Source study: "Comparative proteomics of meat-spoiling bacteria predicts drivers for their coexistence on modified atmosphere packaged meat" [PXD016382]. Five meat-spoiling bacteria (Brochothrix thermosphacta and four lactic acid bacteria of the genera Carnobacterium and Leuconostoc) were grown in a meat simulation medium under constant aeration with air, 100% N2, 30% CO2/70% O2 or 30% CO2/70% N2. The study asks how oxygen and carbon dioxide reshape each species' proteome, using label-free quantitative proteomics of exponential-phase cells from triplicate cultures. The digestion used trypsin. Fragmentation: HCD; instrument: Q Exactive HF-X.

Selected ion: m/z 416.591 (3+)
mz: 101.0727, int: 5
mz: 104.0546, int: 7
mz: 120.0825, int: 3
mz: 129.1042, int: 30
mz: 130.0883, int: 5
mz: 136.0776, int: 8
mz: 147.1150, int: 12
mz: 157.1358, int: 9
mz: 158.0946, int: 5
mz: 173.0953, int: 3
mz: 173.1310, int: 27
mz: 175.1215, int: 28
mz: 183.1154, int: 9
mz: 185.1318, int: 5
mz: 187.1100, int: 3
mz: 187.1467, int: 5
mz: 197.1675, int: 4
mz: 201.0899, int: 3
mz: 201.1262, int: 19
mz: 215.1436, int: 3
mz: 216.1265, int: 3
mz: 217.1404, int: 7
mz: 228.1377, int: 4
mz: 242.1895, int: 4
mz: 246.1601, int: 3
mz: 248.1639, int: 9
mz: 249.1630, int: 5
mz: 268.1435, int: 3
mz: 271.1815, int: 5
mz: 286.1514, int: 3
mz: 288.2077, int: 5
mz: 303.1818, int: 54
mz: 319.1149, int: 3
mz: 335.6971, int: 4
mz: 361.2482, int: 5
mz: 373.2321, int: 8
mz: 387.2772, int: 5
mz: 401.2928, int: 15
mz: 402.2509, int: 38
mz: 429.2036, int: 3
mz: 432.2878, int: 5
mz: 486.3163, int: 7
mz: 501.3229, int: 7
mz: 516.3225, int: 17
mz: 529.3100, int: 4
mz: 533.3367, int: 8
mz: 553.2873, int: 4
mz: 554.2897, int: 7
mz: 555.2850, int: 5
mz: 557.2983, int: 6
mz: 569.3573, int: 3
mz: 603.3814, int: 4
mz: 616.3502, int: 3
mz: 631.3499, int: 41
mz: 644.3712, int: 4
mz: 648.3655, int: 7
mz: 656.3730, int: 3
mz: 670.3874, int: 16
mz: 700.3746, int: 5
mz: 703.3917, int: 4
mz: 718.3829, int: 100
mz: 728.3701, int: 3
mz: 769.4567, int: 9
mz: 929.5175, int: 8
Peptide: KMILTQTALTK (90%)
Molecular formula: C55H102N14O16S
Calculated mass: 1246.7319 Da
Share of listed intensity explained: 16%
Assigned peaks:
mz: 101.0727, int: 5 = immonium Q
mz: 104.0546, int: 7 = immonium M
mz: 120.0825, int: 3 = ?
mz: 129.1042, int: 30 = y1-H2O+
mz: 130.0883, int: 5 = y1-NH3+
mz: 136.0776, int: 8 = ?
mz: 147.1150, int: 12 = y1+
mz: 157.1358, int: 9 = ?
mz: 158.0946, int: 5 = ?
mz: 173.0953, int: 3 = ?
mz: 173.1310, int: 27 = ?
mz: 175.1215, int: 28 = ?
mz: 183.1154, int: 9 = ?
mz: 185.1318, int: 5 = ?
mz: 187.1100, int: 3 = ?
mz: 187.1467, int: 5 = ?
mz: 197.1675, int: 4 = ?
mz: 201.0899, int: 3 = ?
mz: 201.1262, int: 19 = ?
mz: 215.1436, int: 3 = ?
mz: 216.1265, int: 3 = ?
mz: 217.1404, int: 7 = ?
mz: 228.1377, int: 4 = ?
mz: 242.1895, int: 4 = ?
mz: 246.1601, int: 3 = ?
mz: 248.1639, int: 9 = y2+
mz: 249.1630, int: 5 = ?
mz: 268.1435, int: 3 = ?
mz: 271.1815, int: 5 = ?
mz: 286.1514, int: 3 = ?
mz: 288.2077, int: 5 = ?
mz: 303.1818, int: 54 = ?
mz: 319.1149, int: 3 = ?
mz: 335.6971, int: 4 = ?
mz: 361.2482, int: 5 = y3+
mz: 373.2321, int: 8 = b3+
mz: 387.2772, int: 5 = ?
mz: 401.2928, int: 15 = ?
mz: 402.2509, int: 38 = ?
mz: 429.2036, int: 3 = ?
mz: 432.2878, int: 5 = y4+
mz: 486.3163, int: 7 = b4+
mz: 501.3229, int: 7 = ?
mz: 516.3225, int: 17 = ?
mz: 529.3100, int: 4 = ?
mz: 533.3367, int: 8 = y5+
mz: 553.2873, int: 4 = ?
mz: 554.2897, int: 7 = ?
mz: 555.2850, int: 5 = ?
mz: 557.2983, int: 6 = ?
mz: 569.3573, int: 3 = b5-H2O+
mz: 603.3814, int: 4 = ?
mz: 616.3502, int: 3 = ?
mz: 631.3499, int: 41 = ?
mz: 644.3712, int: 4 = y6-NH3+
mz: 648.3655, int: 7 = ?
mz: 656.3730, int: 3 = ?
mz: 670.3874, int: 16 = ?
mz: 700.3746, int: 5 = ?
mz: 703.3917, int: 4 = ?
mz: 718.3829, int: 100 = ?
mz: 728.3701, int: 3 = ?
mz: 769.4567, int: 9 = ?
mz: 929.5175, int: 8 = ?
Likely co-fragmented peptide: ISDDIIR, charge 2, m/z 416.24; its peaks: y1+ 175.12, b2+ 201.13, y2+ 288.21, y3+ 401.29, y4+ 516.32, y5+ 631.35, y6+ 718.38